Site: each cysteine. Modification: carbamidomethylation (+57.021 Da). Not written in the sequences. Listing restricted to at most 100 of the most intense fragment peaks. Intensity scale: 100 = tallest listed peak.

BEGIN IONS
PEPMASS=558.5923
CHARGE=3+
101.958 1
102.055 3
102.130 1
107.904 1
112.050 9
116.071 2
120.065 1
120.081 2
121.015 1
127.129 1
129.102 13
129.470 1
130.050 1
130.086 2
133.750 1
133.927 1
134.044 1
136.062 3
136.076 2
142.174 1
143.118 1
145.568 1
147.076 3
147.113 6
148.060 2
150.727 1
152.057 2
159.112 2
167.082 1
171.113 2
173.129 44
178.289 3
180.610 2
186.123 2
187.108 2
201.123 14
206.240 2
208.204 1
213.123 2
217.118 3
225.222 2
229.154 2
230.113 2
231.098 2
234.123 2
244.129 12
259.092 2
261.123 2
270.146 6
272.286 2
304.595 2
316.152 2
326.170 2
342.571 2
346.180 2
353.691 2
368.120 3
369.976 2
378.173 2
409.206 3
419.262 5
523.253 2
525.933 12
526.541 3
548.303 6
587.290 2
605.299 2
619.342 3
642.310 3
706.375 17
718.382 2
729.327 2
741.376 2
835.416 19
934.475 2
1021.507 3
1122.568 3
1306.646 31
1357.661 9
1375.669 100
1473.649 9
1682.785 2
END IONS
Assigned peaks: y1 +K at 147.113 | y4 +SGK at 419.262 | y5 +E at 548.303 | y6 +A at 619.342 | y7 +S at 706.375 | y7^2 at 353.691 | y8 +E at 835.416 | y9 +V at 934.475 | y10 +S at 1021.507 | y11 +T at 1122.568 | y12^2 +S at 605.299 | y13 +P at 1306.646 | y14 +S(ph) at 1473.649 | b2 +SI at 201.123 | b3 +S(ph) at 368.120 | y1-H2O at 129.102 | y1-NH3 at 130.086 | y8-H2O^2 at 409.206 | y14-H3PO4 at 1375.669 | b3-H3PO4 at 270.146 | b7-H3PO4 at 642.310 | b8-H3PO4 at 741.376 | a2 at 173.129 | precursor-H3PO4^3 at 525.933 | SV-CO internal at 159.112 | GK internal at 186.123 | SV internal at 187.108 | SVE internal at 316.152 | immonium E at 102.055
Sequence: SIS(ph)PSTSVESAESGKK (almost certain)
Modified residues: phosphorylation on S3 | Chemical formula: C65H113N18O31P | Calculated monoisotopic mass: 1672.7557 Da | Share of listed intensity explained: 73% | Backbone bonds with an ion: 12 of 15 | Species: Exaiptasia diaphana | Precursor neutral mass: 1672.755 Da | Order taken from the database: S1-I2, S13-K15

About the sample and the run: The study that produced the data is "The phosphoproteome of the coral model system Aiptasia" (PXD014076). Sample species: Exaiptasia diaphana. Phosphoproteomics of the sea anemone Aiptasia comparing aposymbiotic (symbiont-free) and symbiotic anemones. Sample details: material: whole anemones; extract: TiO2 phosphopeptide enrichment after high pH fractionation. The digest was prepared with trypsin. Fragment m/z values are singly charged equivalents where a charge could be assigned, and as recorded otherwise.